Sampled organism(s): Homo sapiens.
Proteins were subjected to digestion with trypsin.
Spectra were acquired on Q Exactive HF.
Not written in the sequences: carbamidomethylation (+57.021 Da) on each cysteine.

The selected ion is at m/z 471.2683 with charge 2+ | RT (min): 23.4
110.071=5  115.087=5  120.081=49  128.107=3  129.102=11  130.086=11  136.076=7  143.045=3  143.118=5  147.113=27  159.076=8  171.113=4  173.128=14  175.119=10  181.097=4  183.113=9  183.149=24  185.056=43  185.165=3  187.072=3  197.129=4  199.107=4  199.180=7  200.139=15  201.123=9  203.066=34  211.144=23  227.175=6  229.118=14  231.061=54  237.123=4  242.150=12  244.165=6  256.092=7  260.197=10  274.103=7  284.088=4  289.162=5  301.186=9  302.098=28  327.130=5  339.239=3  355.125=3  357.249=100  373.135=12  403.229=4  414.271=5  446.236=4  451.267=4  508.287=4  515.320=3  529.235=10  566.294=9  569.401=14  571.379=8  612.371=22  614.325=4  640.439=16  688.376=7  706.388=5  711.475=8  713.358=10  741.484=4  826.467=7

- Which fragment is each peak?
  y1 +K 147.11, y2 +I 260.20, y3 +P 357.25, y5 +VI 569.40, y6 +A 640.44, y7 +A 711.48, b2 +DD 231.06, b3 +A 302.10, b4 +A 373.14, y1-H2O 129.10, y1-NH3 130.09, y3-H2O 339.24, b3-H2O 284.09, b4-H2O 355.13, a2 203.07, a3 274.10, int AV-CO 143.12, int DA-CO 159.08, int AV 171.11, int IP-CO 183.15, int DA 187.07, int IP 211.14, int AAV 242.15

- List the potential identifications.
  - DDAAVIPIK 0.99

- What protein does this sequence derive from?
  Prolactin-inducible protein (PIP, P12273), residues 125 to 133.

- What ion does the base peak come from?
  Identity of m/z 357.249: y3 - the last 3 residues (PIK), charge 1+.